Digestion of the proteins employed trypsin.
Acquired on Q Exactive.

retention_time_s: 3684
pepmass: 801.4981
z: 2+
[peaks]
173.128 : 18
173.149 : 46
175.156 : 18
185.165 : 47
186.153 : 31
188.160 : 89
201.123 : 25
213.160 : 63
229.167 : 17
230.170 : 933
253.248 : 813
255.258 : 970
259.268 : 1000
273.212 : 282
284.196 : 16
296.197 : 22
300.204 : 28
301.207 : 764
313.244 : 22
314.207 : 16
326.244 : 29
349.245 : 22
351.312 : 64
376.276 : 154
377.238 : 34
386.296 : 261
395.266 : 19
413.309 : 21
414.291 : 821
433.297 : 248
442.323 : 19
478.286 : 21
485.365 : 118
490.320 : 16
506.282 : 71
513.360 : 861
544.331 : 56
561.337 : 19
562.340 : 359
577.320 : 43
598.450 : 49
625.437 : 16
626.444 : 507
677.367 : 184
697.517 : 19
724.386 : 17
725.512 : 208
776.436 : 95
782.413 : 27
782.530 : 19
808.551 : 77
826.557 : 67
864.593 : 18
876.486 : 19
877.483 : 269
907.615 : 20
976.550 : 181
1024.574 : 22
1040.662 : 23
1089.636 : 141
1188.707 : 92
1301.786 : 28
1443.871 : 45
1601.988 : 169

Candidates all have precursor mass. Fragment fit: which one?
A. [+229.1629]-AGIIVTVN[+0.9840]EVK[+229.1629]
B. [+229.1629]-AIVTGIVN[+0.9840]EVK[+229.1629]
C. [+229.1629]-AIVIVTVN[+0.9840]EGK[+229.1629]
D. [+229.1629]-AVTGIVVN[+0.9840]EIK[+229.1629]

C, i.e. [+229.1629]-AIVIVTVN[+0.9840]EGK[+229.1629].

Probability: 99%
What each peak is: 376.276 [y1]; 433.297 [y2]; 562.340 [y3]; 677.367 [y4]; 776.436 [y5]; 877.483 [y6]; 976.550 [y7]; 1089.636 [y8]; 1188.707 [y9]; 1301.786 [y10]; 301.207 [b1]; 414.291 [b2]; 513.360 [b3]; 626.444 [b4]; 725.512 [b5]; 826.557 [b6]; 1040.662 [b8]; 544.331 [y3-H2O]; 808.551 [b6-H2O]; 907.615 [b7-H2O]; 273.212 [a1]; 386.296 [a2]; 485.365 [a3]; 598.450 [a4]; 697.517 [a5]; 1601.988 [precursor]; 173.128 [int(VT-CO)]; 185.165 [int(IV-CO)]; 201.123 [int(VT)]; 213.160 [int(IV)]; 296.197 [int(IVT-H2O)]; 314.207 [int(IVT)]; 326.244 [int(IVI)]; 230.170 [whole tag]